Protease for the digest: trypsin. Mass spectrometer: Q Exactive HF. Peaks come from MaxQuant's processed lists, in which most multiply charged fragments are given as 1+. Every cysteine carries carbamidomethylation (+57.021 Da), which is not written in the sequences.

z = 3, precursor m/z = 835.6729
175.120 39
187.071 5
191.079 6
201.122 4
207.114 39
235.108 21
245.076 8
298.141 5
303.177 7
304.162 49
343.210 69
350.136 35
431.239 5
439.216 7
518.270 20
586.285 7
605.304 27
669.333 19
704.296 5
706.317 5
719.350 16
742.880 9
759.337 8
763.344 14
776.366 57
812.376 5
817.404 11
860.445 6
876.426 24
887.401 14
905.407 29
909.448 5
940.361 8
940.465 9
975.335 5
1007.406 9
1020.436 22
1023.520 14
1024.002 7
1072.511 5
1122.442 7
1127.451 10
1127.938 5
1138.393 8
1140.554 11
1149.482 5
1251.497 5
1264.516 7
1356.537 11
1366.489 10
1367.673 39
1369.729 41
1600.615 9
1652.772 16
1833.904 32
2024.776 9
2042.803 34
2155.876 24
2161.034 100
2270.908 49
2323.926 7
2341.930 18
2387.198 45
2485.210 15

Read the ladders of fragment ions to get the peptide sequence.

The precursor has m/z 835.6729 and charge 3+, which gives a neutral mass of 2503.997 Da.

y series (read from the C-terminus; start 19.018, water plus a proton):
y1 175.120: +156.102 = R
y2 303.177: +128.057 = Q
y3 431.239: +128.062 = Q
y4 518.270: +87.031 = S
y5 605.304: +87.034 = S
y6 719.350: +114.046 = N
y7 776.366: +57.016 = G
y8 905.407: +129.041 = E
y9 1020.436: +115.029 = D
y10 1149.482: +129.046 = E
y11 1264.516: +115.034 = D
y(n) 2042.803: +778.287 = a stretch that the mass alone does not identify
y(n) 2155.876: +113.073 = L/I
y(n) 2270.908: +115.032 = D
y(n) 2341.930: +71.022 = A
The gap from the last y ion to the whole peptide (MH+) is 163.07, which corresponds to Y

Stepping through the b ions from the N-terminus, beginning from a proton (1.007):
b2 235.108: +234.101 = perhaps A + Y, or F + S, or H + P (order unknown)
b3 350.136: +115.028 = D
b(n) 1356.537: +1006.401 = a stretch that the mass alone does not identify
b(n) 1600.615: +244.078 = perhaps D + E, or M(+15.99) + P (order unknown)

Putting the steps together: YADL{778.287}DEDEGNSSQQR. This is not a full sequence. Any L could be I.

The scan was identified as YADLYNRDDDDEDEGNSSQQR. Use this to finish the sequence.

778.287: YNRDDD, 778.288 by calculation
Peptide mass: 2503.996 Da (calculated).

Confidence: 99%
What each peak is: 175.120 is y1, 303.177 is y2, 431.239 is y3, 518.270 is y4, 605.304 is y5, 719.350 is y6, 776.366 is y7, 905.407 is y8, 1020.436 is y9, 1149.482 is y10, 1264.516 is y11, 940.361 is y16++, 2042.803 is y17, 2155.876 is y18, 2270.908 is y19, 2341.930 is y20, 235.108 is b2, 350.136 is b3, 1356.537 is b11, 1600.615 is b13, 759.337 is y7-NH3, 887.401 is y8-H2O, 2024.776 is y17-H2O, 1127.451 is y19-NH3++, 2323.926 is y20-H2O, 207.114 is a2, 187.071 is AD internal, 245.076 is DE internal